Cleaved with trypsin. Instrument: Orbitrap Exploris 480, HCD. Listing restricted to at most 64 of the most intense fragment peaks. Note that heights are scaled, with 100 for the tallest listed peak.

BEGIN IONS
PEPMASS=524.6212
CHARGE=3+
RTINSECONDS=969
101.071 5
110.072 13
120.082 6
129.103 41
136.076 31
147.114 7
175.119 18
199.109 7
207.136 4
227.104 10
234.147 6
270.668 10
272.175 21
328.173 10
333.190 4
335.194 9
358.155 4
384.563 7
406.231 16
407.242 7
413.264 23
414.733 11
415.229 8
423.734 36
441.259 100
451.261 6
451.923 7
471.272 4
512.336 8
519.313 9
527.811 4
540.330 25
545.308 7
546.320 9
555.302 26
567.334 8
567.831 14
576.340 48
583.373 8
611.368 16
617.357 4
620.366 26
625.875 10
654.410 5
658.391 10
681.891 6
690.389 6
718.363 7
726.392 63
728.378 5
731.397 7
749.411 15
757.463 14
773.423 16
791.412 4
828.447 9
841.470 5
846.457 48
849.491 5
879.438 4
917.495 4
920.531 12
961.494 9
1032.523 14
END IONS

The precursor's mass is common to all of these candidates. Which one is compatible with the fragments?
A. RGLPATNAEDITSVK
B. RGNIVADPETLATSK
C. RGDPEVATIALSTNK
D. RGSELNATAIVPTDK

Answer: B
Ion matches (b and y): 2 for A, 17 for B, 1 for C and 2 for D.

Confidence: 0.99
Labelled peaks: 129.103 = y1-H2O, 147.114 = y1, 199.109 = internal-PE-CO, 227.104 = internal-PE, 234.147 = y2, 270.668 = b5++, 328.173 = b3, 335.194 = y3, 406.231 = y4, 413.264 = a4, 414.733 = y8-H2O++, 415.229 = y8-NH3++, 423.734 = y8++, 441.259 = b4, 512.336 = a5, 519.313 = y5, 540.330 = b5, 583.373 = a6, 611.368 = b6, 620.366 = y6, 726.392 = b7, 731.397 = y7-H2O, 749.411 = y7, 828.447 = y8-H2O, 846.457 = y8, 961.494 = y9, 1032.523 = y10